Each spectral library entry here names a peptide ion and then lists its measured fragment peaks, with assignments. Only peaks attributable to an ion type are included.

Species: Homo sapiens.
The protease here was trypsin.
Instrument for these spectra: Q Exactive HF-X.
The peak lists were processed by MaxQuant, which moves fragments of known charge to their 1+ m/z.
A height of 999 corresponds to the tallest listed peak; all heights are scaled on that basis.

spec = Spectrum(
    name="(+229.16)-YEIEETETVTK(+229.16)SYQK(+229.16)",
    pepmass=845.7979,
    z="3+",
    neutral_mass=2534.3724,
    productMz=np.array([102.06,230.17,365.24,376.28,393.23,494.28,504.34,522.28,635.36,667.40,754.43,764.41,893.45,1111.69,1123.54,1212.74,1412.85,1642.95,1901.04,2143.16,2160.11,2535.39]),
    i=np.array([54,458,53,106,92,41,53,145,63,48,85,83,63,43,45,101,65,45,47,40,37,999]),
    ion=["E immonium","tag ion","a1","y1","b1","a2","y2","b2","b3","y3","y4","b4","b5","y5","b7","y6","y8","y10","y12","y14","b14","precursor"]
)
Certainty: very strong